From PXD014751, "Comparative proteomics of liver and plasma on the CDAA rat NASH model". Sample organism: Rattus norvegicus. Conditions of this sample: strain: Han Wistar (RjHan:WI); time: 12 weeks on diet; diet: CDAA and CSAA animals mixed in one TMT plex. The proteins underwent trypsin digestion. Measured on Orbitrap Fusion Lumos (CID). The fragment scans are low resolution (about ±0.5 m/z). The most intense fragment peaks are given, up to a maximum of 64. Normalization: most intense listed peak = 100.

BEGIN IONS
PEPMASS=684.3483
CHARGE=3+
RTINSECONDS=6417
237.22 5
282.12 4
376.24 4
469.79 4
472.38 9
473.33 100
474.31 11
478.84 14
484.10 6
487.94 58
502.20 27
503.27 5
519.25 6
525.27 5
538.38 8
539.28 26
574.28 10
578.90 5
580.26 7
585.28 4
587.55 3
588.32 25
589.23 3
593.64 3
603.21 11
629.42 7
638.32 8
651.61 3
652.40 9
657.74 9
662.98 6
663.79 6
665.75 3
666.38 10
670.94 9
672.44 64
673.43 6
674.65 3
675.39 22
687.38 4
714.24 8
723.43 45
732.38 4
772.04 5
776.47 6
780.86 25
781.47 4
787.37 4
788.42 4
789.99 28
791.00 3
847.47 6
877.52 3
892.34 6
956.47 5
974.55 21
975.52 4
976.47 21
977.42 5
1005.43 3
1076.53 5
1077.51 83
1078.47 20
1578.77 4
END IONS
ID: (+229.16)-NTELC(+57.02)ETPTTSDPK(+229.16)
Match probability: 99%
Chemical formula: C80[13C]8H145N19[15N]2O32S
Mass error: -3.1 ppm
Bond coverage: 11 of 13
Organism: Rattus norvegicus
Neutral mass: 2050.023 Da
Residues the ladder does not order: N1-E3
Identified fragments: 473.33 y2, 1077.51 b7, 487.94 y7++, 723.43 b11-H2O++, 789.99 b12++, 539.28 b7++, 588.32 y3, 780.86 b12-H2O++, 675.39 y4, 976.47 b6, 974.55 y7, 1078.47 b7 M+1, 478.84 y7-H2O++, 474.31 y2 M+1, 603.21 y9++, 574.28 b3, 538.38 y8++, 638.32 b9++, 629.42 b9-H2O++, 847.47 b5, 776.47 y5, 977.42 b6 M+1, 578.90 b8-H2O++, 237.22 y2++, 376.24 y1, 732.38 b11++, 687.38 b4, 1578.77 b12, 975.52 y7 M+1, 877.52 y6, 589.23 y3 M+1